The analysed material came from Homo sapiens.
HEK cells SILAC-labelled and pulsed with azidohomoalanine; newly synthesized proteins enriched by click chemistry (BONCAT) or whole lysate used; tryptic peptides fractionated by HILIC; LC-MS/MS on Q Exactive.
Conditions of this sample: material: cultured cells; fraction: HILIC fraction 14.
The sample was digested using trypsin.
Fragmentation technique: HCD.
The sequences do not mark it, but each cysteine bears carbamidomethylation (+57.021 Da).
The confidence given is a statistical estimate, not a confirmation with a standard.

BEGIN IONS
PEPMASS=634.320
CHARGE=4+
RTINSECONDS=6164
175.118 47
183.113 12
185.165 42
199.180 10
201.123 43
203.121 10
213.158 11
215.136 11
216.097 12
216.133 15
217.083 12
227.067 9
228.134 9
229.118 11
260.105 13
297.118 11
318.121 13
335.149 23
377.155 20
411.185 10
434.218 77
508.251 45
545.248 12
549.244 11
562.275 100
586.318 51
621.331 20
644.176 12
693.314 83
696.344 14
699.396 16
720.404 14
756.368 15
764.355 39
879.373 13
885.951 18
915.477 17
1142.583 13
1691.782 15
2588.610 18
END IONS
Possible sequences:
1. GASKEILSEVERNLQDAMQVCR picked at isotope +1 (confidence 0.85)
Molecular formula: C103H177N33O37S2
Calculated mass: 2532.2425 Da
Matched intensity: 65%
Bonds covered: 11 of 21
From protein: T-complex protein 1 subunit gamma (CCT3, P49368)
Observed mass: 2533.251 Da (M+1 peak)
Order taken from the database: G1-S3, K4-I6, S8-E9, V10-Q15
Peak labels:
m/z 175.118: y1
m/z 183.113: int LS-H2O
m/z 201.123: int LS
m/z 216.097: b3
m/z 216.133: int SK
m/z 217.083: int SE
m/z 228.134: int NL
m/z 229.118: int EV
m/z 260.105: int MQ
m/z 318.121: y2-NH3
m/z 335.149: y2
m/z 434.218: y3
m/z 545.248: y4-NH3
m/z 562.275: y4
m/z 586.318: b6
m/z 693.314: y5
m/z 699.396: b7
m/z 764.355: y6
m/z 879.373: y7
m/z 915.477: b9